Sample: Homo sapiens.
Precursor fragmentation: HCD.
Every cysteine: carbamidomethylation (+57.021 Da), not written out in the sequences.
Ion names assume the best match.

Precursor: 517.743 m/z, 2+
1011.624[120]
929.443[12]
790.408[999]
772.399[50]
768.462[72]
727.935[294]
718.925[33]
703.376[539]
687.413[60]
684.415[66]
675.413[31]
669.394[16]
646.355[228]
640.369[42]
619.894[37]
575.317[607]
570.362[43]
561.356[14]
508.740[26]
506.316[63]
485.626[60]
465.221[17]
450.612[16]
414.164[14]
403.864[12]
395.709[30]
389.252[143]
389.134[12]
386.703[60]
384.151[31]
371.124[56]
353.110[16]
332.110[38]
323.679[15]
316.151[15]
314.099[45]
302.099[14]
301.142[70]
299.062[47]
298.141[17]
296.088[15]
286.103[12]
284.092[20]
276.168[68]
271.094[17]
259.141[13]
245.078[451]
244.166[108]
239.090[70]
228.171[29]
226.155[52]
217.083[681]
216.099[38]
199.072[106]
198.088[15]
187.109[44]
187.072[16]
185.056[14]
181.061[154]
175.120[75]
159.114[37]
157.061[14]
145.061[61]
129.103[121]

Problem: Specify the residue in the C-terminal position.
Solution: R (arginine).

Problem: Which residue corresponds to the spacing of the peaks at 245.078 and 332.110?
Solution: The observed gap, 87.032, agrees with the residue mass of serine (S), 87.032.

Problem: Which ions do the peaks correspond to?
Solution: 145.061 SG internal | 175.120 y1 | 187.072 GE internal | 198.088 SGA-H2O internal | 216.099 SGA internal | 217.083 a2 | 245.078 b2 | 259.141 y2-NH3 | 276.168 y2 | 314.099 b3-H2O | 323.679 y6++ | 332.110 b3 | 371.124 b4-H2O | 386.703 y8-H2O++ | 389.134 b4 | 389.252 y3 | 395.709 y8++ | 508.740 prec-H2O++ | 575.317 y5 | 646.355 y6 | 703.376 y7 | 772.399 y8-H2O | 790.408 y8

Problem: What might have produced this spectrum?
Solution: DESGAGELTR
Estimated probability: 0.99
Next best: -

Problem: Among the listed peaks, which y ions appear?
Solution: y1, y2, y3, y5, y6, y7 and y8.

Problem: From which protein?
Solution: DNA replication licensing factor MCM7 (MCM7, P33993), residues 312 to 321.

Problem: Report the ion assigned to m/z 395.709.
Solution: Assignment for m/z 395.709: y8++, i.e. the last 8 residues (SGAGELTR), charge 2+.